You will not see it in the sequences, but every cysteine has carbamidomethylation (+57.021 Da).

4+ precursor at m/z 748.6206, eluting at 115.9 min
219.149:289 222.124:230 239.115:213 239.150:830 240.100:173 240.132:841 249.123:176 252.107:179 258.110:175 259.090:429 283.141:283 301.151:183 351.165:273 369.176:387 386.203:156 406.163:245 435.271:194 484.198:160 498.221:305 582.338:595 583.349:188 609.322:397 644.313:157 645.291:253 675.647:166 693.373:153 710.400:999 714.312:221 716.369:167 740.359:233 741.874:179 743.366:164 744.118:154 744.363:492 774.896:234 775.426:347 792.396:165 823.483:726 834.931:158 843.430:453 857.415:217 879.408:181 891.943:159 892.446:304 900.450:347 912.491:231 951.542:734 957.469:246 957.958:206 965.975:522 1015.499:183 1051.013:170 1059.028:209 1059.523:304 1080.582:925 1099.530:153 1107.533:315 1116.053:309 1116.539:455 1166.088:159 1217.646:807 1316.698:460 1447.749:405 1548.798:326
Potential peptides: {"QKEEFVNSVMNHTMVHEQLQFFLR": 0.99}
Modified residues: none
Molecular formula: C133H203N37O38S2
Calculated monoisotopic mass: 2990.4531 Da
Mass error: +0.1 ppm
Bond coverage: 17 of 23
Taxon: Cupriavidus metallidurans
Order not shown by the fragments: Q1-E3, E4-V6, F22-R24
Labelled peaks: 239.115 is HT internal, 239.150 is b2-H2O+, 240.132 is b2-NH3+, 249.123 is b4-H2O++, 252.107 is NH internal, 258.110 is EQ internal, 259.090 is EE internal, 283.141 is VNS-H2O internal, 301.151 is VNS internal, 369.176 is b3-NH3+, 386.203 is b3+, 406.163 is EEF internal, 435.271 is y3+, 484.198 is MNHT internal, 498.221 is b4-NH3+, 582.338 is y4+, 609.322 is y9++, 644.313 is y15+++, 645.291 is b5-NH3+, 693.373 is y5-NH3+, 710.400 is y5+, 743.366 is b6-H2O+, 744.118 is prec-H2O++++, 744.363 is y18+++, 774.896 is y12++, 823.483 is y6+, 834.931 is y13-NH3++, 843.430 is y13++, 857.415 is b7-H2O+, 879.408 is b15-NH3++, 891.943 is y14-NH3++, 892.446 is y14-NH3++ M+1, 900.450 is y14++, 951.542 is y7+, 957.469 is y15-NH3++, 965.975 is y15++, 1015.499 is y16++, 1059.028 is y17++, 1059.523 is y17++ M+1, 1080.582 is y8+, 1107.533 is y18-NH3++, 1116.053 is y18++, 1217.646 is y9+, 1316.698 is y10+, 1447.749 is y11+, 1548.798 is y12+

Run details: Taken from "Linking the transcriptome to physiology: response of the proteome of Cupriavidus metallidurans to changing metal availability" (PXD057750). Biological source: Cupriavidus metallidurans CH34. The sample: medium: Tris-buffered mineral salt medium with sodium gluconate. Proteins were cut into peptides with trypsin. The peptide ions were fragmented by HCD; the mass spectrometer was Orbitrap Exploris 480.